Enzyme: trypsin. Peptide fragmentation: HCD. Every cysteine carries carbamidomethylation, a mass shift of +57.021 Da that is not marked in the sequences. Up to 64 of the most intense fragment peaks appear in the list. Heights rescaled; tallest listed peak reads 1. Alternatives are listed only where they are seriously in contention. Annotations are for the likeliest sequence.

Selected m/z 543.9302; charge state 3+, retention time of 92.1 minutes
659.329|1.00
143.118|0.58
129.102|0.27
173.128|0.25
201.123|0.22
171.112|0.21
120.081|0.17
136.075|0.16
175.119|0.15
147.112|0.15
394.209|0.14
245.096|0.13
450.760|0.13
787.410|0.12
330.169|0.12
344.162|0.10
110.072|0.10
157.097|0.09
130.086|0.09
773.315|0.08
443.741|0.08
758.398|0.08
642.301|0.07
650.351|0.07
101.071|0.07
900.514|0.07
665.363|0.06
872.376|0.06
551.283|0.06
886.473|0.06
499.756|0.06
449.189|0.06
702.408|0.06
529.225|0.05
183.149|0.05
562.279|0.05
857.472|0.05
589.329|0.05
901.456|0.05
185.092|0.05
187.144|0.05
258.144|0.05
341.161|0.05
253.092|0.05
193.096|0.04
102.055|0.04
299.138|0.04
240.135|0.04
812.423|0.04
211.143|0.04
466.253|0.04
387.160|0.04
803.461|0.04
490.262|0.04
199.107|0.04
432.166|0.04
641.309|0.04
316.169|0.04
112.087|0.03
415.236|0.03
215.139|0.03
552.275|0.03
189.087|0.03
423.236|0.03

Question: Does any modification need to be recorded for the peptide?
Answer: Yes, the following: oxidation on M7.

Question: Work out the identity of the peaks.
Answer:
102.055 imm. E
112.087 imm. R-NH3
143.118 a2+
171.112 b2+
175.119 y1+
183.149 int. PL-CO
211.143 int. PL
245.096 int. PM[Oxidation]
330.169 y5++
344.162 int. PM[Oxidation]V
432.166 y3-NH3+
449.189 y3+
529.225 b5+
551.283 y9++
562.279 y4+
642.301 y5-NH3+
659.329 y5+
758.398 y6+
773.315 b7+
857.472 y7+
872.376 b8+

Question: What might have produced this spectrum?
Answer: GIEDNPM[Oxidation]VVPLCNR
Estimated confidence: confident, 99%

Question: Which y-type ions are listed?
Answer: y1, y3, y4, y5, y6, y7 and y9.

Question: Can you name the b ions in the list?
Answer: b2, b5, b7 and b8.

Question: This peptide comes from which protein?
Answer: Valine--tRNA ligase (VARS1, P26640), residues 652 to 665.

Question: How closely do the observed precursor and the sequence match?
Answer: Against the calculated m/z of 543.9290, the error is +2.3 ppm.